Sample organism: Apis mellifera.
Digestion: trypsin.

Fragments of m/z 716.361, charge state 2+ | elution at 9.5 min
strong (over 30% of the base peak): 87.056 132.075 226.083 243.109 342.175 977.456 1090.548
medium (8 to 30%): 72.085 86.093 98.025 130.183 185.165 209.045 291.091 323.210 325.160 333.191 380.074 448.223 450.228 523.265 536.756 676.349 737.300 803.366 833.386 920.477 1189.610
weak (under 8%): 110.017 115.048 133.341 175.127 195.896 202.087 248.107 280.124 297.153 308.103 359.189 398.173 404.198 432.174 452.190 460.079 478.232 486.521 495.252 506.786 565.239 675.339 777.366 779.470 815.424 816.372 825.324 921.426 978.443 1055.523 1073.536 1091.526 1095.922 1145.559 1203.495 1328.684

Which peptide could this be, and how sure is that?
1. NQVIGSGTNLDSAR	high

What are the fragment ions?
333.191 [y3]; 448.223 [y4]; 675.339 [y6]; 833.386 [y8]; 977.456 [y10]; 1090.548 [y11]; 1189.610 [y12]; 243.109 [b2]; 342.175 [b3]; 815.424 [y8-H2O]; 816.372 [y8-NH3]; 1073.536 [y11-NH3]; 536.756 [y11-H2O 2+]; 226.083 [b2-NH3]; 325.160 [b3-NH3]; 495.252 [b5-NH3]; 87.056 [a1]; 978.443 [y10 isotope]